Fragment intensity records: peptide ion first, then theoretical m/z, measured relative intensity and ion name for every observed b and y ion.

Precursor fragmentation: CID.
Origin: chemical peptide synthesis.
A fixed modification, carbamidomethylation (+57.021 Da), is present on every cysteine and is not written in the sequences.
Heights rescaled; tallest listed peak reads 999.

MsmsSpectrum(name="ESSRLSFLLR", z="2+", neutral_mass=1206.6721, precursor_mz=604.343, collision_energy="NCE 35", msms=[(175.119,69,"y1"),(217.082,4,"b2"),(287.153,3,"b5++"),(288.203,46,"y2"),(304.114,2,"b3"),(318.197,1,"y5++"),(330.669,6,"b6++"),(401.287,73,"y3"),(404.203,6,"b7++"),(452.790,27,"y7++"),(460.215,79,"b4"),(496.306,86,"y8++"),(517.287,10,"b9++"),(539.822,999,"y9++"),(548.355,107,"y4"),(573.299,46,"b5"),(635.388,329,"y5"),(660.331,34,"b6"),(748.472,305,"y6"),(807.400,79,"b7"),(904.573,31,"y7"),(920.484,210,"b8"),(991.605,2,"y8"),(1033.568,339,"b9")])

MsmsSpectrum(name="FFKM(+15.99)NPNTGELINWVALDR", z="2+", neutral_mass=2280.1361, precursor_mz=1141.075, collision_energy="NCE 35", msms=[(403.230,48,"y3"),(423.239,46,"b3"),(474.267,286,"y4"),(527.245,5,"b9++"),(550.317,6,"y9++"),(570.274,68,"b4"),(573.336,179,"y5"),(614.838,3,"y10++"),(643.349,4,"y11++"),(648.308,6,"b11++"),(684.317,197,"b5"),(693.872,8,"y12++"),(704.850,4,"b12++"),(759.415,218,"y6"),(781.370,30,"b6"),(799.420,35,"y14++"),(856.442,40,"y15++"),(873.458,569,"y7"),(895.413,59,"b7"),(904.445,10,"b15++"),(929.959,11,"y16++"),(986.542,295,"y8"),(994.007,529,"y17++"),(996.461,69,"b8"),(996.506,69,"b17++"),(1053.482,24,"b9"),(1054.020,24,"b18++"),(1067.541,70,"y18++"),(1099.626,438,"y9"),(1182.525,85,"b10"),(1228.668,94,"y10"),(1285.690,393,"y11"),(1295.609,85,"b11"),(1386.738,188,"y12"),(1408.693,147,"b12"),(1500.781,92,"y13"),(1522.736,90,"b13"),(1597.833,999,"y14"),(1708.815,53,"b14"),(1711.876,318,"y15"),(1807.884,115,"b15"),(1858.912,120,"y16"),(1878.921,34,"b16"),(1987.007,5,"y17"),(1992.005,37,"b17")])

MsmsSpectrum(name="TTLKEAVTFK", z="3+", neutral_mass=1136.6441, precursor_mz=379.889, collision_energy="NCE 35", msms=[(147.113,53,"y1"),(198.118,89,"y3++"),(203.103,588,"b2"),(222.644,12,"b4++"),(247.652,164,"y4++"),(283.171,41,"y5++"),(287.166,57,"b5++"),(294.181,108,"y2"),(316.187,30,"b3"),(347.692,41,"y6++"),(372.219,64,"b7++"),(395.229,999,"y3"),(411.740,149,"y7++"),(422.742,56,"b8++"),(444.282,29,"b4"),(494.297,245,"y4"),(496.277,49,"b9++"),(518.805,420,"y9++"),(565.334,89,"y5"),(573.324,47,"b5"),(644.361,321,"b6"),(694.377,118,"y6"),(743.430,39,"b7"),(822.472,5,"y7"),(844.477,4,"b8")])

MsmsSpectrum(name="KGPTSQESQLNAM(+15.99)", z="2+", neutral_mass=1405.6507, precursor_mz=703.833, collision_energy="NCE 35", msms=[(237.090,200,"y2"),(283.176,2,"b3"),(300.161,6,"b6++"),(351.133,196,"y3"),(384.224,24,"b4"),(408.198,4,"b8++"),(464.217,146,"y4"),(471.256,32,"b5"),(472.228,15,"b9++"),(528.770,50,"b10++"),(585.791,120,"b11++"),(592.276,52,"y5"),(599.315,102,"b6"),(621.310,999,"b12++"),(679.308,112,"y6"),(728.357,229,"b7"),(808.351,51,"y7"),(815.389,145,"b8"),(936.409,23,"y8"),(943.448,451,"b9"),(1023.441,27,"y9"),(1056.532,872,"b10"),(1124.489,2,"y10"),(1170.575,532,"b11"),(1221.542,21,"y11"),(1241.612,389,"b12"),(1278.563,6,"y12")])

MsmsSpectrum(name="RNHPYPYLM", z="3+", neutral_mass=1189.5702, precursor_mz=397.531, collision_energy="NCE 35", msms=[(136.079,1,"b2++"),(150.058,94,"y1"),(204.609,1,"b3++"),(253.135,2,"b4++"),(263.142,9,"y2"),(271.151,1,"b2"),(334.667,1,"b5++"),(383.193,15,"b6++"),(408.210,2,"b3"),(426.206,2,"y3"),(460.720,1,"y7++"),(464.725,58,"b7++"),(505.263,2,"b4"),(521.267,999,"b8++"),(523.258,2,"y4"),(668.326,7,"b5"),(928.442,1,"b7")])

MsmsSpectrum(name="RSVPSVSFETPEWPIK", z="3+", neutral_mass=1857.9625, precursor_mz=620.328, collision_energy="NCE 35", msms=[(179.128,2,"y3++"),(244.140,19,"b2"),(260.197,23,"y2"),(264.150,5,"b5++"),(272.168,6,"y4++"),(313.685,16,"b6++"),(343.209,144,"b3"),(357.201,605,"b7++"),(357.250,605,"y3"),(385.216,303,"y6++"),(430.735,89,"b8++"),(435.740,347,"y7++"),(440.262,15,"b4"),(495.256,507,"b9++"),(500.261,63,"y8++"),(527.294,158,"b5"),(543.329,159,"y4"),(545.780,634,"b10++"),(573.795,109,"y9++"),(594.306,84,"b11++"),(626.362,301,"b6"),(658.828,93,"b12++"),(672.372,72,"y5"),(710.361,19,"y12++"),(713.394,373,"b7"),(751.867,999,"b13++"),(758.888,38,"y13++"),(769.424,992,"y6"),(808.422,49,"y14++"),(856.936,698,"b15++"),(860.462,195,"b8"),(870.472,451,"y7"),(989.505,175,"b9"),(999.515,181,"y8"),(1090.553,109,"b10"),(1146.583,12,"y9"),(1187.605,2,"b11"),(1233.615,9,"y10"),(1316.648,3,"b12"),(1502.727,1,"b13")])